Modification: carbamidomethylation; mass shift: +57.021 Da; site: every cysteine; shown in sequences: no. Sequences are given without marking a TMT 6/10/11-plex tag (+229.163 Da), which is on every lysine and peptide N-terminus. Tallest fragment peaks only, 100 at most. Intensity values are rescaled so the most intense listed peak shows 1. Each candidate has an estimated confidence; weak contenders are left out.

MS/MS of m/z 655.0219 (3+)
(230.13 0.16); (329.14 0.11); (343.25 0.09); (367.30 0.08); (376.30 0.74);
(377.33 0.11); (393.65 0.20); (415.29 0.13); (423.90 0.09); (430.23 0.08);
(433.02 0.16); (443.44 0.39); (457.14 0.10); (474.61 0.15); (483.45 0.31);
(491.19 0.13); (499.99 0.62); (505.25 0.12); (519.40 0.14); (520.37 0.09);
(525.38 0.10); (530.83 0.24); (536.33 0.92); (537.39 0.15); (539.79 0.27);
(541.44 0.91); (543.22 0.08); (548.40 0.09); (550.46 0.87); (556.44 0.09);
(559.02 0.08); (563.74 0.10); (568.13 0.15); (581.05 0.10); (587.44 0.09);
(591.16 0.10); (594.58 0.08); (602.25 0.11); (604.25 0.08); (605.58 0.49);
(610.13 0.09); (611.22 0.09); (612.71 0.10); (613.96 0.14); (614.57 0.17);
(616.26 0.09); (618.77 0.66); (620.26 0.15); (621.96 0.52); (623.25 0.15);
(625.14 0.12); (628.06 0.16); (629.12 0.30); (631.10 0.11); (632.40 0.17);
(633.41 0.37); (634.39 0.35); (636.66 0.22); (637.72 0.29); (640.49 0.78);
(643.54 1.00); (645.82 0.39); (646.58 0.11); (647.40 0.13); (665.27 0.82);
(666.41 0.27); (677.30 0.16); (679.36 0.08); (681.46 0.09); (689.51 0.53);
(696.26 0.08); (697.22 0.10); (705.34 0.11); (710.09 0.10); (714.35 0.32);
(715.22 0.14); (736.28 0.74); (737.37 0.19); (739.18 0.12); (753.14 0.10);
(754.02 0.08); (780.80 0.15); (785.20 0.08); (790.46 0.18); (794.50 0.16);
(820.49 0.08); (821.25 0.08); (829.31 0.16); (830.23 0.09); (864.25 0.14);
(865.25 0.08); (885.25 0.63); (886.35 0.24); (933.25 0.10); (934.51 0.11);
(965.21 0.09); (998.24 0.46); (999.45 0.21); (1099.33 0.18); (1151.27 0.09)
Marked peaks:
m/z 376.30: y1
m/z 377.33: y1 isotope
m/z 443.44: b6 2+
m/z 483.45: y6 2+
m/z 499.99: b7 2+
m/z 536.33: y2
m/z 537.39: y2 isotope
m/z 539.79: y7 2+
m/z 541.44: b8-H2O 2+
m/z 550.46: b8 2+
m/z 605.58: b9-H2O 2+
m/z 614.57: b9 2+
m/z 665.27: y3
m/z 666.41: y3 isotope
m/z 689.51: b4
m/z 714.35: b11 2+
m/z 736.28: y4
m/z 737.37: y4 isotope
m/z 785.20: b12-H2O 2+
m/z 794.50: b12 2+
m/z 864.25: y5
m/z 865.25: y5 isotope
m/z 885.25: b6
m/z 886.35: b6 isotope
Best candidate: CLDAPVLTQAECK
Certainty: probable
Other candidates: none close
Mods: only the fixed ones
Molecular formula: C78[13C]8H145N19[15N]2O26S2
Theoretical neutral mass: 1962.0320 Da
Intensity explained: 44%
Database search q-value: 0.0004
Protein match: Trypsin-3 (PRSS3, P35030)
Species: Homo sapiens
Observed mass: 1962.044 Da
Order taken from the database: C1-A4, P5-V6

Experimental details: The biological material was derived from Homo sapiens. Conditions of this sample: run type: fraction series; material: hiPSC-derived pancreatic endocrine cells and adult pancreatic islets (mixed in TMT pool); extract: basic pH reversed-phase peptide fraction. Enzymatic digestion was performed using trypsin. These are CID spectra acquired on Orbitrap Fusion. Fragment masses are of low resolution, good to about 0.5 m/z.